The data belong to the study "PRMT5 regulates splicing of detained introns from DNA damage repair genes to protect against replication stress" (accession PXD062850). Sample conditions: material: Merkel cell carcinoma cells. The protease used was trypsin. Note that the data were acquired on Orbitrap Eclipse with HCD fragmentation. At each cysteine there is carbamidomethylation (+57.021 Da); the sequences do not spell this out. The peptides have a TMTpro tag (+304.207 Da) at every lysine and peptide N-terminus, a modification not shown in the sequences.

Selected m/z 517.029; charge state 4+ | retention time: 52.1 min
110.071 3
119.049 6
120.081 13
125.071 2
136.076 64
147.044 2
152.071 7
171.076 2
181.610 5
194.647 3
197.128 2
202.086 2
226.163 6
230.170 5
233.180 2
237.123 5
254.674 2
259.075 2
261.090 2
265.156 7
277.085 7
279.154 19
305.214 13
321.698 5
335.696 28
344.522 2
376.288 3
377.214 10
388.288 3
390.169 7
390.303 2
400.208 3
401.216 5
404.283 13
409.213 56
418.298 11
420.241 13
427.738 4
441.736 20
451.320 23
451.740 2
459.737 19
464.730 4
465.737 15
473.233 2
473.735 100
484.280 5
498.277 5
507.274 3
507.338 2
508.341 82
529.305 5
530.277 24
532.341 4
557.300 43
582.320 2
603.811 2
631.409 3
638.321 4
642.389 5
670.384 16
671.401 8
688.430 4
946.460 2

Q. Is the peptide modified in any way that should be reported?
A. Yes, this peptide carries oxidation on M4.

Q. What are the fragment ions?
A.
b5 2+: 473.735
y2: 508.341
immonium Y: 136.076
b4 2+: 409.213
b2: 557.300
b3 2+: 335.696
b6 2+: 530.277
y1: 451.320
b2 2+: 279.154
b3: 670.384
whole tag: 305.214
immonium F: 120.081
b1: 420.241
y3: 671.401
internal M[Oxidation]E: 277.085
internal IM[Oxidation]E: 390.169
y1 2+: 226.163
a3: 642.389
a2: 529.305
b5-H2O 2+: 464.730
b8-H2O 2+: 638.321
immonium H: 110.071
b4-H2O 2+: 400.208
internal M[Oxidation]E-H2O: 259.075
b7 2+: 603.811
y2 2+: 254.674
b5: 946.460

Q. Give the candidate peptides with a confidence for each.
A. DHIM[Oxidation]EIFSTYGK (0.99)

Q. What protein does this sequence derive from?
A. RNA-binding protein with serine-rich domain 1 (RNPS1, Q15287), residues 175 to 186.

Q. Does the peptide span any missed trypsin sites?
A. Missed sites: 0.

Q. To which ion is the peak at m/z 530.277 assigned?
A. m/z 530.277 is identified as b6 2+, representing the first 6 residues (DHIMEI), charge 2+.

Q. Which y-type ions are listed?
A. y1, y2 and y3.